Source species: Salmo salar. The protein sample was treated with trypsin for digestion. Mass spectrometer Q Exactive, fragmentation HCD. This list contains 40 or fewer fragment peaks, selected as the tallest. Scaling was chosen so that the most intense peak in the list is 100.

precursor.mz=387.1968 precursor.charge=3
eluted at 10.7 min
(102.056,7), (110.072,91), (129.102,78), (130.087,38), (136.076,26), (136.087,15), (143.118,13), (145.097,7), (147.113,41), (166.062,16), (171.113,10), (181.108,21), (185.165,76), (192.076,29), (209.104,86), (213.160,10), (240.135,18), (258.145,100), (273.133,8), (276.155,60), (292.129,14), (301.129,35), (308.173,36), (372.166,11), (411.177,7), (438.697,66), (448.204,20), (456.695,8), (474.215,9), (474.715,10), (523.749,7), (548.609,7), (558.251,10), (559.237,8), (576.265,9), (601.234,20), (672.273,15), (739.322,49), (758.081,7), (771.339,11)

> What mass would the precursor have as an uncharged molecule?
Computed: 1158.569 Da. Method: (m/z − 1.00728) × 3.

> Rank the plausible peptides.
1. IVAHYQGDEK [99%]

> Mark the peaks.
147.113 [y1 +K], 276.155 [y2 +E], 448.204 [y4 +GD], 576.265 [y5 +Q], 739.322 [y6 +Y], 438.697 [y7++ +H], 474.215 [y8++ +A], 523.749 [y9++ +V], 213.160 [b2 +IV], 129.102 [y1-H2O], 130.087 [y1-NH3], 258.145 [y2-H2O], 558.251 [y5-H2O], 559.237 [y5-NH3], 185.165 [a2], 143.118 [int(VA-CO)], 171.113 [int(VA)], 181.108 [int(AH-CO)], 209.104 [int(AH)], 273.133 [int(HY-CO)], 292.129 [int(YQ)], 301.129 [int(HY)], 308.173 [int(VAH)], 372.166 [int(AHY)], 102.056 [immonium E], 110.072 [immonium H], 136.076 [immonium Y], 474.715 [y8++ isotope]